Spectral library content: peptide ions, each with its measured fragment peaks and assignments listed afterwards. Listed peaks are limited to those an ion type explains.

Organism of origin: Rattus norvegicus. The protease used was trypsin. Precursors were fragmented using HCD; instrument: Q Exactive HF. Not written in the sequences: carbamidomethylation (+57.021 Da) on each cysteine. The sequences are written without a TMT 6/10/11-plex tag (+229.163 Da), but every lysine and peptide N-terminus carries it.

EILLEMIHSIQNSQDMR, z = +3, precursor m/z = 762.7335
101.072/0.092 (imm. Q)
102.056/0.165 (imm. E)
104.053/0.359 (imm. M)
110.072/1.000 (imm. H)
175.119/0.187 (y1)
225.099/0.087 (HS internal)
230.171/0.283 (whole tag)
306.160/0.781 (y2)
359.213/0.091 (b1)
472.299/0.094 (b2)
585.384/0.165 (b3)
599.282/0.082 (y10-H2O(2+))
604.847/0.168 (b8(2+))
608.279/0.178 (y10(2+))
636.277/0.070 (y5)
639.360/0.174 (b9-H2O(2+))
648.366/0.148 (b9(2+))
695.901/0.105 (b10-H2O(2+))
698.469/0.183 (b4)
750.318/0.161 (y6)
756.734/0.098 (p-H2O(3+))
757.060/0.166 (p-NH3(3+))
768.933/0.063 (b11(2+))
827.508/0.600 (b5)
861.357/0.073 (y7-NH3)
878.379/0.273 (y7)
958.550/0.609 (b6)
982.026/0.056 (b15-H2O(2+))
991.014/0.116 (b15(2+))
991.478/0.380 (y8)
1071.635/0.420 (b7)
1078.498/0.640 (y9)
1215.550/0.293 (y10)
Assignment confidence: very strong

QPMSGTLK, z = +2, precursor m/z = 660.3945
101.072/0.055 (imm. Q)
230.171/0.939 (whole tag)
330.234/0.296 (a1)
358.229/1.000 (b1)
376.276/0.344 (y1)
481.782/0.049 (y7(2+))
489.362/0.080 (y2)
586.322/0.056 (b3)
647.429/0.063 (y4)
651.394/0.110 (p-H2O(2+))
651.883/0.134 (p-NH3(2+))
673.358/0.039 (b4)
734.467/0.132 (y5)
865.498/0.062 (y6)
944.521/0.063 (b7)
962.557/0.806 (y7)
Assignment confidence: very strong

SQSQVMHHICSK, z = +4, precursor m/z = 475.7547
110.072/1.000 (imm. H)
230.170/0.138 (whole tag)
376.275/0.064 (y1)
445.259/0.063 (b2)
463.306/0.060 (y2)
623.338/0.070 (y3)
660.351/0.050 (b4)
736.423/0.041 (y4)
Assignment confidence: very strong

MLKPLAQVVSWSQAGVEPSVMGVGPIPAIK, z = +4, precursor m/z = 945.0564
155.082/0.083 (GP internal)
157.098/0.038 (GV internal)
159.093/0.047 (imm. W)
167.083/0.071 (PS-H2O internal)
169.098/0.047 (PA internal)
183.150/0.101 (PL-CO internal)
185.093/0.060 (PS internal)
211.145/0.049 (PL internal)
230.169/0.042 (whole tag)
266.150/0.122 (PSV-H2O internal)
284.161/0.059 (PSV internal)
329.228/0.373 (y4(2+))
376.276/0.254 (y1)
415.200/0.041 (PSVM internal)
472.227/0.052 (PSVMG internal)
489.362/0.188 (y2)
560.395/0.042 (y3)
571.290/0.057 (PSVMGV internal)
620.902/0.038 (b7(2+))
657.452/1.000 (y4)
670.431/0.075 (b8(2+))
670.936/0.079 (b8(2+) M+1)
719.968/0.187 (b9(2+))
754.479/0.059 (b10-H2O(2+))
763.486/0.169 (b10(2+))
831.559/0.086 (b3)
847.518/0.077 (b11-H2O(2+))
856.528/0.049 (b11(2+))
867.591/0.513 (y6)
900.043/0.098 (b12(2+))
924.612/0.557 (y7)
955.059/0.089 (b13-H2O(2+))
964.070/0.115 (b13(2+))
999.590/0.172 (b14(2+))
1023.673/0.071 (y8)
1028.098/0.216 (b15(2+))
1077.633/0.243 (b16(2+))
1080.703/0.117 (y9)
1142.160/0.398 (b17(2+))
1211.733/0.073 (y10)
1339.870/0.039 (b8)
1438.921/0.082 (b9)
Assignment confidence: very strong

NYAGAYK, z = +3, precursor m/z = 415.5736
136.076/0.378 (imm. Y)
230.171/0.334 (whole tag)
344.213/0.071 (b1)
376.276/1.000 (y1)
539.340/0.265 (y2)
550.321/0.041 (a3)
578.315/0.171 (b3)
650.376/0.031 (y4-NH3)
678.379/0.046 (a5)
689.349/0.053 (b5-NH3)
706.375/0.071 (b5)
Assignment confidence: strong